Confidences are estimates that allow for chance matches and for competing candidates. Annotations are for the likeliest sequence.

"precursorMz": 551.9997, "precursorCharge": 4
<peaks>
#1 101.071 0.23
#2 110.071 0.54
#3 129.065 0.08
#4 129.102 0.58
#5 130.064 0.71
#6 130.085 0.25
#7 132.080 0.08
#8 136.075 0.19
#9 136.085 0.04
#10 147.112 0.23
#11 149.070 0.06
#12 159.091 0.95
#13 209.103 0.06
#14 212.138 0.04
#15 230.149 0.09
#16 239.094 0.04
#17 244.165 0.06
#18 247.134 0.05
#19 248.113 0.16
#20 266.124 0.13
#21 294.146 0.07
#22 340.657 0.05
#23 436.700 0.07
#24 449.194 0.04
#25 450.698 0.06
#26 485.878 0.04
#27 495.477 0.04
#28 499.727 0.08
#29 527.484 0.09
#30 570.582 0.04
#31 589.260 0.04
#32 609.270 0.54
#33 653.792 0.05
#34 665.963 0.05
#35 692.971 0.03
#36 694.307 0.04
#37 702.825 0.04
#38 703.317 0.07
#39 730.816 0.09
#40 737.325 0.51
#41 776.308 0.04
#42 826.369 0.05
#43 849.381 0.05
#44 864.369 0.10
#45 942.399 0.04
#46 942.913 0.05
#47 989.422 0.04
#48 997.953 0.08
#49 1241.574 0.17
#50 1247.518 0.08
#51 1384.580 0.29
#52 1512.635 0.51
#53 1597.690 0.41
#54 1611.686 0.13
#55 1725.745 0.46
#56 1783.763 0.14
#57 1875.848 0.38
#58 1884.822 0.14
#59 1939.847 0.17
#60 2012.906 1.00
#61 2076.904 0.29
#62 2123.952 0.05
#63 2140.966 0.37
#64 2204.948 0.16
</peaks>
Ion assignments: 101.071 a(2), 110.071 imm H, 129.065 b(2), 129.102 y(1)-H2O, 130.085 y(1)-NH3, 147.112 y(1), 159.091 imm W, 209.103 internal AH, 230.149 y(2)-CH4SO, 247.134 b(5) 2+, 248.113 b(3)-H2O, 266.124 b(3), 294.146 y(2), 692.971 y(16) 3+, 737.325 b(7), 1512.635 b(13), 1725.745 b(15), 1875.848 y(15)-CH4SO, 1939.847 y(15), 2012.906 y(16)-CH4SO, 2076.904 y(16), 2204.948 precursor
Interpretation: GAHAREDFP[Oxidation]ERDDVNWM[Oxidation]K [low]; else GAHAREDFPERDDVNW[Oxidation]M[Oxidation]K [very low]
Neutral mass: 2203.970 Da

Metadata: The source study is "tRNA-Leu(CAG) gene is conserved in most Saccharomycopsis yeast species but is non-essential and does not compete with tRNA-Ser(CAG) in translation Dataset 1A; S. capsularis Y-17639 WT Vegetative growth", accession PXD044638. The sample comes from Saccharomycopsis capsularis. Sample details: strain: NRRL Y-17639; genotype: wild type; material: cells; medium: YPD agar; time: vegetative growth, 3 days. Proteins were proteolysed with trypsin. The experiment used Q Exactive as its mass spectrometer. Fragments with a clear isotope pattern were recalculated as singly charged ions.